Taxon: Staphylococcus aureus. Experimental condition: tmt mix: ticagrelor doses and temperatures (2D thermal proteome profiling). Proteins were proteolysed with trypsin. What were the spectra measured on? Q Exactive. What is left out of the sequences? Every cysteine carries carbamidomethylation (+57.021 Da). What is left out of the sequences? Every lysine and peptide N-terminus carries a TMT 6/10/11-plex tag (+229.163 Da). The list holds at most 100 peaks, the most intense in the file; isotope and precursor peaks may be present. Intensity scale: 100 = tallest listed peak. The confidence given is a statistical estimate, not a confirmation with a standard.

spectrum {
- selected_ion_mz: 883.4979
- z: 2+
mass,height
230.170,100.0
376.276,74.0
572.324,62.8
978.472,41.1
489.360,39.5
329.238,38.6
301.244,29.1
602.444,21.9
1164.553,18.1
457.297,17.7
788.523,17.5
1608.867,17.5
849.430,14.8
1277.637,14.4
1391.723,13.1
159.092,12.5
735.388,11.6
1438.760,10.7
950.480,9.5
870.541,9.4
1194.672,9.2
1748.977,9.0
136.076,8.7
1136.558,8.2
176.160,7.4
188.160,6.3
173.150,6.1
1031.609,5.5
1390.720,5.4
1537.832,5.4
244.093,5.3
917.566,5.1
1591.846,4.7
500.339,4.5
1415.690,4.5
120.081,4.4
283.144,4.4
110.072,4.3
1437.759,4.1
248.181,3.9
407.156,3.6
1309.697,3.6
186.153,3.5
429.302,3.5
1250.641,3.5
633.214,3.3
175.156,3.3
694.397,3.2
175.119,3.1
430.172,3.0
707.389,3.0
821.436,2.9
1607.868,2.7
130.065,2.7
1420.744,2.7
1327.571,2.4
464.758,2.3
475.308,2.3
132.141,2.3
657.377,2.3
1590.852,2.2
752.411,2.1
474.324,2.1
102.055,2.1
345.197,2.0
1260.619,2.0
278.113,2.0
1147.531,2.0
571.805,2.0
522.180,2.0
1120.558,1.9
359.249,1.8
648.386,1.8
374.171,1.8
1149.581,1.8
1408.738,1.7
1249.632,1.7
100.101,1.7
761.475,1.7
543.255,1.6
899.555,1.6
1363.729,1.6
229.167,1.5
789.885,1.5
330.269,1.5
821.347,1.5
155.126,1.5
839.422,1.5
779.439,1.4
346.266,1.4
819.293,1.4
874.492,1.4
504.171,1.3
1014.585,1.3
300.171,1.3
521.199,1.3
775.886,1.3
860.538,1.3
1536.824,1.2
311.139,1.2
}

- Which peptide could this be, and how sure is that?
  #1 VQDYNEWLIK (99%)

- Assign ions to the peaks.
  102.06: immonium E
136.08: immonium Y
159.09: immonium W
230.17: tag ion
244.09: QD internal
278.11: YN internal
300.17: WL internal
301.24: a1
329.24: b1
359.25: y1-NH3
376.28: y1
407.16: QDY internal
429.30: a2
430.17: NEW internal
457.30: b2
489.36: y2
521.20: QDYN internal
522.18: DYNE internal
543.26: NEWL internal
572.32: b3
602.44: y3
707.39: a4
735.39: b4
788.52: y4
821.44: a5
849.43: b5
874.49: p-H2O++
899.56: y5-H2O
917.57: y5
950.48: a6
978.47: b6
1014.59: y6-NH3
1031.61: y6
1136.56: a7
1147.53: b7-NH3
1164.55: b7
1194.67: y7
1260.62: b8-NH3
1277.64: b8
1309.70: y8
1390.72: b9
1420.74: y9-NH3
1437.76: y9

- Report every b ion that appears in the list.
  b1, b2, b3, b4, b5, b6, b7, b8 and b9.